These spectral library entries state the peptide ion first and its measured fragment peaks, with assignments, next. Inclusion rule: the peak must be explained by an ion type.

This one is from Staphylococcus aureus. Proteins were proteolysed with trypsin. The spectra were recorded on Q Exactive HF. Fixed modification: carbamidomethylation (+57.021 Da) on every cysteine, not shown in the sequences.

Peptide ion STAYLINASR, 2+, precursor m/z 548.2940
907.500;194 "y8"
836.462;262 "y7"
673.399;522 "y6"
560.315;557 "y5"
447.231;328 "y4"
430.204;105 "y4-NH3"
348.192;63 "internal AYL"
277.155;80 "internal YL"
260.124;120 "b3"
249.160;147 "internal YL-CO"
245.125;83 "y2-NH3"
242.114;534 "b3-H2O"
235.108;167 "internal AY"
207.113;207 "internal AY-CO"
189.087;159 "b2"
186.087;237 "internal NA"
175.119;1000 "y1"
171.077;810 "b2-H2O"
161.092;207 "a2"
158.093;265 "y1-NH3"
157.109;63 "y1-H2O"
136.076;920 "imm(Y)"
112.087;109 "imm(R-NH3)"
86.097;564 "imm(L/I)"
Estimated confidence: 99%

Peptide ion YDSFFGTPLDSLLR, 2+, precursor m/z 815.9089
1352.722;62 "y12"
1265.687;81 "y11"
1118.621;583 "y10"
1100.610;85 "y10-H2O"
971.553;871 "y9"
953.543;150 "y9-H2O"
914.531;137 "y8"
813.483;1000 "y7"
716.433;52 "y6"
603.347;117 "y5"
488.319;710 "y4"
413.203;52 "internal PLDS"
366.130;314 "b3"
350.135;69 "internal DSF"
348.119;395 "b3-H2O"
332.124;180 "internal DSF-H2O"
326.171;141 "internal PLD"
295.144;74 "internal FF"
279.098;613 "b2"
267.149;95 "internal FF-CO"
251.103;189 "a2"
235.108;150 "internal SF"
207.113;294 "internal SF-CO"
203.067;60 "internal DS"
201.123;101 "internal SL"
183.113;132 "internal SL-H2O"
175.119;275 "y1"
173.129;72 "internal SL-CO"
136.076;761 "imm(Y)"
120.081;655 "imm(F)"
Estimated confidence: 99%

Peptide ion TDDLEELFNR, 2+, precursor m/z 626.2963
1150.537;54 "y9"
1035.511;261 "y8"
920.484;280 "y7"
807.400;729 "y6"
789.389;145 "y6-H2O"
678.357;623 "y5"
661.337;52 "y5-NH3"
660.347;113 "y5-H2O"
549.315;478 "y4"
532.290;97 "y4-NH3"
487.204;51 "internal DLEE"
436.231;338 "y3"
419.204;121 "y3-NH3"
372.175;117 "internal LEE"
358.160;53 "internal DLE"
354.166;59 "internal LEE-H2O"
332.109;1000 "b3"
314.098;186 "b3-H2O"
289.162;158 "y2"
272.136;212 "y2-NH3"
262.119;63 "internal FN"
259.093;124 "internal EE"
243.134;114 "internal LE"
241.082;52 "internal EE-H2O"
231.061;74 "internal DD"
229.118;143 "internal DL"
217.082;635 "b2"
215.139;84 "internal LE-CO"
201.124;331 "internal DL-CO"
199.072;73 "b2-H2O"
189.087;382 "a2"
175.119;463 "y1"
158.093;116 "y1-NH3"
120.081;223 "imm(F)"
112.087;61 "imm(R-NH3)"
Estimated confidence: 99%

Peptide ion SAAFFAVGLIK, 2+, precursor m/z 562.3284
894.545;54 "y8"
747.476;267 "y7"
600.408;200 "y6"
529.371;137 "y5"
437.218;50 "internal AAFF"
430.303;248 "y4"
375.203;68 "internal FAVG"
373.281;44 "y3"
366.181;109 "internal AFF"
341.218;118 "internal AVGL"
295.144;84 "internal FF"
284.197;49 "internal GLI"
270.181;90 "internal VGL"
267.150;74 "internal FF-CO"
260.197;161 "y2"
230.114;389 "b3"
228.134;81 "internal AVG"
219.113;147 "internal AF"
191.118;315 "internal AF-CO"
171.113;62 "internal AV"
159.077;1000 "b2"
147.113;172 "y1"
143.118;42 "internal AV-CO"
131.082;760 "a2"
130.086;97 "y1-NH3"
129.102;136 "y1-H2O"
120.081;904 "imm(F)"
86.097;437 "imm(L/I)"
84.081;74 "imm(K-NH3)"
Estimated confidence: 99%

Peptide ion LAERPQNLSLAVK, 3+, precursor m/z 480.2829
1009.543;229 "b9"
981.547;197 "a9"
809.427;127 "b7"
781.430;88 "a7"
517.335;90 "y5"
357.190;115 "internal AER"
317.218;152 "y3"
272.161;114 "internal SLA"
246.181;465 "y2"
185.129;213 "b2"
157.134;518 "a2"
147.113;1000 "y1"
130.087;839 "y1-NH3"
129.103;845 "y1-H2O"
Estimated confidence: 99%